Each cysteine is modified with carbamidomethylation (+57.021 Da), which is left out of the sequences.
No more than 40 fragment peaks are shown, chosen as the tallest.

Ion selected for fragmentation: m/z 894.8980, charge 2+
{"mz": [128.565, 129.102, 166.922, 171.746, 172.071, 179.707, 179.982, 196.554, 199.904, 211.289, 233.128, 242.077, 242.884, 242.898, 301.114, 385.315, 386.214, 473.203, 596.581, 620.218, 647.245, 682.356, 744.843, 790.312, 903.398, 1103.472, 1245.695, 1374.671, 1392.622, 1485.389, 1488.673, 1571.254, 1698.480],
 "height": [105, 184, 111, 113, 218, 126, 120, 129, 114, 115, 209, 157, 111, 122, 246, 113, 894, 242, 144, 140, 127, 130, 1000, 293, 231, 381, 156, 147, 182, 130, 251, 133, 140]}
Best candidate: NGEPPYDLIECDPNR (good, 90%)
Mods: only the fixed ones | Molecular formula: C75H113N21O28S | Monoisotopic mass: 1787.7785 Da | Explained intensity: 48% | Backbone bonds with an ion: 5 of 14 | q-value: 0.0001 | Species: Sparus aurata | Neutral mass: 1787.781 Da
Identified fragments: 386.214 -> y3 +PNR, 790.312 -> y6 +ECD, 903.398 -> y7 +I, 1488.673 -> y12, 744.843 -> y12^2+, 172.071 -> b2 +NG, 301.114 -> b3 +E, 473.203 -> PPYD internal

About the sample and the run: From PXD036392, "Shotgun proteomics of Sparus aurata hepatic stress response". The origin of the sample is Sparus aurata. The sample: material: liver; trial: net handling; time: 45 days. Proteolysis: trypsin. The data come from Q Exactive.